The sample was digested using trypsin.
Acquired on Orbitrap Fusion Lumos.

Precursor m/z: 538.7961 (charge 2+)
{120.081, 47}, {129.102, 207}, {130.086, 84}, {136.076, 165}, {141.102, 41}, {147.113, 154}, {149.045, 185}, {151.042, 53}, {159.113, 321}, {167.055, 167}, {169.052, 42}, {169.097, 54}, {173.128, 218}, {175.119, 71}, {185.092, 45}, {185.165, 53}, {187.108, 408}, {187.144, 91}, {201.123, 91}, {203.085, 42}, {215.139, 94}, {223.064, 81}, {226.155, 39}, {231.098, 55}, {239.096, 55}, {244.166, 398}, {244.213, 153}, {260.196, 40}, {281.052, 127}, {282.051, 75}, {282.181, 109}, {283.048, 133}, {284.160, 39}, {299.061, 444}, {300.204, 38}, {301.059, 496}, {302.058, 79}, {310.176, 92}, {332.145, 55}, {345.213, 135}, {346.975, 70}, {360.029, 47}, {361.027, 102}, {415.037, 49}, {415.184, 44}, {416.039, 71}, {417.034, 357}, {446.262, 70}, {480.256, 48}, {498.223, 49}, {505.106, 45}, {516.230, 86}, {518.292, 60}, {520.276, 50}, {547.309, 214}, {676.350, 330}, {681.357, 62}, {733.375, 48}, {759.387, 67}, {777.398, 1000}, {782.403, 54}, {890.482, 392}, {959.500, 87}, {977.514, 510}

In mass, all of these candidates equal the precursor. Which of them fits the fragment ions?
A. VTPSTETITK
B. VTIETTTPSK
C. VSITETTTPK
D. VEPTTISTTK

Choose C, VSITETTTPK. Matched b and y fragment ions: 3 for A, 3 for B, 10 for C and 2 for D.

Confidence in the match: 99%
Matched peaks: y1 = 147.113, y2 = 244.166, y3 = 345.213, y4 = 446.262, y5 = 547.309, y6 = 676.350, y7 = 777.398, y8 = 890.482, y9 = 977.514, b2 = 187.108, y1-H2O = 129.102, y1-NH3 = 130.086, y2-H2O = 226.155, y7-H2O = 759.387, y9-H2O = 959.500, y9-H2O++ = 480.256, b2-H2O = 169.097, b3-H2O = 282.181, a2 = 159.113, internal SI-CO = 173.128, internal IT-CO = 187.144, internal SI = 201.123, internal IT = 215.139, internal TE = 231.098, internal TET = 332.145